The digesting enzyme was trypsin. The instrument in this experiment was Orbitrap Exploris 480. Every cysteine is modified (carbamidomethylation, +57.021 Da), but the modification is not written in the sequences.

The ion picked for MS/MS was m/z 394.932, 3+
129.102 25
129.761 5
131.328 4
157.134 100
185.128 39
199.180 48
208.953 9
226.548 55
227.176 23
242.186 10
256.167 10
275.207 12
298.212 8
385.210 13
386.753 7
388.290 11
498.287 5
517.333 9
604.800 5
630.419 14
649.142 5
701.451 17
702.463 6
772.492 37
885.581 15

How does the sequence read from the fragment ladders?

For the precursor at m/z 394.932 in charge state 3+, the neutral mass is 1181.774 Da.

y series, C-terminal residue first, counted from water plus a proton (19.018):
y2 275.207: +256.189 = possibly K + K
y3 388.290: +113.083 = L/I
y4 517.333: +129.043 = E
y5 630.419: +113.086 = L/I
y6 701.451: +71.032 = A
y7 772.492: +71.041 = A
y8 885.581: +113.089 = L/I
How far from the last y ion to MH+? 297.20 = a gap of unknown composition

In the b series, reading runs from the N-terminus and begins at a proton (1.007):
b2 185.128: +184.121 = tentatively A + L/I, order unknown
b3 298.212: +113.084 = L/I

Partial sequence: [184.121 Da]LLAALEL[256.189 Da]. Each L may be isoleucine.

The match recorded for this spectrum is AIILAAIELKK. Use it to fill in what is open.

184.121 = AI (calculated 184.121)
256.189 = KK (calculated 256.190)
The whole peptide comes to 1181.775 Da, against 1181.774 measured.

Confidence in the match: 0.99
Ion assignments: 129.10 -> y1-H2O | 157.13 -> a2 | 185.13 -> b2 | 199.18 -> internal II-CO | 227.18 -> internal II | 242.19 -> internal LK | 256.17 -> internal LAA | 275.21 -> y2 | 298.21 -> b3 | 385.21 -> internal AAIE | 386.75 -> y7++ | 388.29 -> y3 | 517.33 -> y4 | 630.42 -> y5 | 701.45 -> y6 | 772.49 -> y7 | 885.58 -> y8